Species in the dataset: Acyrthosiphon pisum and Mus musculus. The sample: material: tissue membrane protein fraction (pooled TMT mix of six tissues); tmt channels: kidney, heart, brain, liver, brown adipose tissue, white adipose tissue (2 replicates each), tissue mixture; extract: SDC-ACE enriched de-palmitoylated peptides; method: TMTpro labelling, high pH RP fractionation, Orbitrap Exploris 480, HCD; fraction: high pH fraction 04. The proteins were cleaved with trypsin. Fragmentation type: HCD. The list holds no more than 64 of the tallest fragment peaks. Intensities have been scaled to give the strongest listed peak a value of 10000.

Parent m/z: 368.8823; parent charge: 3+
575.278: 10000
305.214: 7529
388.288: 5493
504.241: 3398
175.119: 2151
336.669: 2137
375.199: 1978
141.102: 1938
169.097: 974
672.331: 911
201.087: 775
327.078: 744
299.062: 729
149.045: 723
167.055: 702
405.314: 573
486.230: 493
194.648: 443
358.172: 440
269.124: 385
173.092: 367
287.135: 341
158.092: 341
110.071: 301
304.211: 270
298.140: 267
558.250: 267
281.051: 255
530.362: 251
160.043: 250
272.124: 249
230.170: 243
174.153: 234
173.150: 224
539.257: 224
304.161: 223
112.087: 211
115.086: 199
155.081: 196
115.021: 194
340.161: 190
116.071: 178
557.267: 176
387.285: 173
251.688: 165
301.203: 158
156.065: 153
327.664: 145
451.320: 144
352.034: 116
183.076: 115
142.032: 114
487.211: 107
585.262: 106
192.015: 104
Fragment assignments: y1 at 175.119 | y2 at 304.161 | y3 at 375.199 | y4 at 504.241 | y5 at 575.278 | y6 at 672.331 | y6^2 at 336.669 | b2 at 530.362 | b3^2 at 301.203 | y1-NH3 at 158.092 | y2-NH3 at 287.135 | y3-NH3 at 358.172 | y4-H2O at 486.230 | y4-NH3 at 487.211 | y5-H2O at 557.267 | y5-NH3 at 558.250 | y6-H2O^2 at 327.664 | a1 at 405.314 | PA-CO internal at 141.102 | PA internal at 169.097 | AE-CO internal at 173.092 | AE-H2O internal at 183.076 | AE internal at 201.087 | AEA internal at 272.124 | PAE internal at 298.140 | imm R-NH3 at 112.087 | cleaved tag at 305.214
Possible sequences:
#1 K[+304.2071]PAEAER, 95%
PTMs: a TMTpro tag on K1 | Elemental formula: C41[13C]7H82N12[15N]2O15 | Precursor error: -0.8 ppm | Share of listed intensity explained: 73% | Residues whose order the peaks leave open: none